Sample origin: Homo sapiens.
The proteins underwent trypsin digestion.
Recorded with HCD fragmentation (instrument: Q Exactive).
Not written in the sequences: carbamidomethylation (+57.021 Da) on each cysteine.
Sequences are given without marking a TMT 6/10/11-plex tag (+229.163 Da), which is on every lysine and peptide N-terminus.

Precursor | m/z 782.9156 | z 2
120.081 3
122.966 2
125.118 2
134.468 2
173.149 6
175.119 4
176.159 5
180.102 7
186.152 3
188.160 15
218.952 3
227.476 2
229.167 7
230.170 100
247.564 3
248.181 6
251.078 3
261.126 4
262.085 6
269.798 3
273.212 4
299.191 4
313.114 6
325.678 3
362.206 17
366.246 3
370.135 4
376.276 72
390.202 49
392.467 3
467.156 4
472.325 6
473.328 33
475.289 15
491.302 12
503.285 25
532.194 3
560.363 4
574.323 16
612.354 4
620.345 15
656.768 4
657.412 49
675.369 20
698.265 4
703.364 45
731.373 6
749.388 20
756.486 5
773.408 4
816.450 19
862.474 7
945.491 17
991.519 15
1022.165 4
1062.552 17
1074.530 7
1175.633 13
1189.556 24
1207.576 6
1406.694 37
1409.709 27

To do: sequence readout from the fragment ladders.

The uncharged mass of the precursor at m/z 782.9156 (2+) is 1563.817 Da.

y-ion series, C-terminus onward, starting at 19.018 (water plus a proton):
y1 376.276: +357.258 = K(+229.16)
y2 491.302: +115.026 = D
y3 620.345: +129.043 = E
y4 749.388: +129.043 = E
y5 862.474: +113.086 = L/I
y6 991.519: +129.045 = E
y7 1062.552: +71.033 = A
y8 1175.633: +113.081 = L/I
From the last y ion to the whole peptide (MH+): 389.19 = C(+57.02) with the terminal +229.16

Reading from the N-terminal end, the b series starts at a proton (1.007):
b1 390.202: +389.195 = C(+57.02) with the terminal +229.16
b2 503.285: +113.083 = L/I
b3 574.323: +71.038 = A
b4 703.364: +129.041 = E
b5 816.450: +113.086 = L/I
b6 945.491: +129.041 = E
b7 1074.530: +129.039 = E
b8 1189.556: +115.026 = D
Last b ion to MH+ minus water: 357.26 = K(+229.16)

This spectrum was matched to CLAEIEEDK, which has a computed mass of 1563.822 Da. These steps cannot tell L from I.

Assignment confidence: secure
Assigned peaks: 230.170 (tag ion); 362.206 (a1); 376.276 (y1); 390.202 (b1); 475.289 (a2); 491.302 (y2); 503.285 (b2); 574.323 (b3); 620.345 (y3); 675.369 (a4); 703.364 (b4); 731.373 (y4-H2O); 749.388 (y4); 816.450 (b5); 862.474 (y5); 945.491 (b6); 991.519 (y6); 1062.552 (y7); 1074.530 (b7); 1175.633 (y8); 1189.556 (b8)